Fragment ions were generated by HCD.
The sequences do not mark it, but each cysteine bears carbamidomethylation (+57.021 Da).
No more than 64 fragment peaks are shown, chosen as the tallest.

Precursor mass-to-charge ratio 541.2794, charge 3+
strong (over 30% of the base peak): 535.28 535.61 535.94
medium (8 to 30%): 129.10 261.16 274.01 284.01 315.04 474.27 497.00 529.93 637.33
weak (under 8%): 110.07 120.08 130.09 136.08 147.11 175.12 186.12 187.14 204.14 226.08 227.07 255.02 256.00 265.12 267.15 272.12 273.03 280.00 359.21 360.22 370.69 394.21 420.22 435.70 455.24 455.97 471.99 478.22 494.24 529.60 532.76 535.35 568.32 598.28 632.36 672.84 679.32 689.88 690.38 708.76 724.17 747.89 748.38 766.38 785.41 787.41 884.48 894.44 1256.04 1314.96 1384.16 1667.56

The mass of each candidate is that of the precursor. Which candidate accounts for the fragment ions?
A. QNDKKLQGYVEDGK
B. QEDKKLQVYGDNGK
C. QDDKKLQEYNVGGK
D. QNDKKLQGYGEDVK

It is C, QDDKKLQEYNVGGK.

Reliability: firm, 99%
Ions assigned: prec-NH3+++ 13C (535.94) | prec-NH3+++ (535.61) | prec-H2O+++ (535.28) | y1-H2O (129.10) | y3 (261.16) | y6 (637.33) | y5 (474.27) | y7 (766.38) | y12++ 13C (690.38) | y2 (204.14) | y1 (147.11) | imm Y (136.08) | y4 (360.22) | y1-NH3 (130.09) | y7-H2O (748.38) | y10++ (568.32) | y2-H2O (186.12) | y8 (894.44) | b5-NH3 (598.28) | y12++ (689.88) | y11++ (632.36) | b11-NH3++ (672.84) | b2-H2O (226.08) | b2-NH3 (227.07) | b7-NH3++ (420.22)